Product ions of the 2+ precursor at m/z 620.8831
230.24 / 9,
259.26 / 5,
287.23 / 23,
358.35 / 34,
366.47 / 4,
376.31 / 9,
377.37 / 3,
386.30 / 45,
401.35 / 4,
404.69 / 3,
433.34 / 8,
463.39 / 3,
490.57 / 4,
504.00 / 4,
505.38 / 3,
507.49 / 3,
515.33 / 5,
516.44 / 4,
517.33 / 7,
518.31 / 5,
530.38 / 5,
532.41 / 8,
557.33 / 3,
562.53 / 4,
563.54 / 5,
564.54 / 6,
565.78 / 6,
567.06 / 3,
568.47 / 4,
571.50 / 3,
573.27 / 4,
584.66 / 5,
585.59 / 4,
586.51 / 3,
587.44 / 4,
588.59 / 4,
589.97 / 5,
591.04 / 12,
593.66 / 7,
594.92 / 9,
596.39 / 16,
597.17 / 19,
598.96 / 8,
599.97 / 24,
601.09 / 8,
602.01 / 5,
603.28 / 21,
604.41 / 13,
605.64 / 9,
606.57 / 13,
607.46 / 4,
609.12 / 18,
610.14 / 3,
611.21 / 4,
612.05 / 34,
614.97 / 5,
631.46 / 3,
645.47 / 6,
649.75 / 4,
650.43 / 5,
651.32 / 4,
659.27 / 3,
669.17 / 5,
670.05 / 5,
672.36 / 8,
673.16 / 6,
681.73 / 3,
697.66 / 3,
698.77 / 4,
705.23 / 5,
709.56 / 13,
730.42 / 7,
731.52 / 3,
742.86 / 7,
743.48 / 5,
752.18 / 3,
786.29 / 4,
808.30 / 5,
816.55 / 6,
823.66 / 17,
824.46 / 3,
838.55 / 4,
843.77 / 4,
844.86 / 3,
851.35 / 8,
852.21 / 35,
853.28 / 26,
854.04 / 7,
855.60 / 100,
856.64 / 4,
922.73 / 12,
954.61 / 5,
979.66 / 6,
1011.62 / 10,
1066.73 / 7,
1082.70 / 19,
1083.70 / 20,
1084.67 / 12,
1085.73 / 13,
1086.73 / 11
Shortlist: {"[+229.1629]-GVPLLNVGSR": "confident"}
Molecular formula: C52[13C]4H98N15[15N]O15; Calculated monoisotopic mass: 1239.7502 Da; Precursor mass error: +1.2 ppm; Intensity explained: 37%; Source protein: Eukaryotic translation initiation factor 4 gamma 3 (EIF4G3, O43432); Organism: Homo sapiens; Residues the ladder does not order: P3-L4
What each peak is: 532.41 = y5, 645.47 = y6, 855.60 = y8, 954.61 = y9, 287.23 = b1, 386.30 = b2, 596.39 = b4, 709.56 = b5, 823.66 = b6, 922.73 = b7, 979.66 = b8, 1066.73 = b9, 515.33 = y5-NH3, 838.55 = y8-NH3, 259.26 = a1, 358.35 = a2, 568.47 = a4, 612.05 = p-H2O++, 856.64 = y8 M+1

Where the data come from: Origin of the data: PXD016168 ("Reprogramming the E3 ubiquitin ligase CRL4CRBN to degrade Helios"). Origin (species): Homo sapiens. Sample conditions: run type: fraction series; strain: Jurkat; material: cells; health: T-cell acute lymphoblastic leukemia cell line; time: 4 hours; tmt channels: vehicle (DMSO) x3, ALV1 1 µM, ALV2 1 µM; fraction: 19. Digest: trypsin. The instrument was Orbitrap Fusion Lumos, and the fragmentation method was CID. The fragment scans are low resolution (about ±0.5 m/z).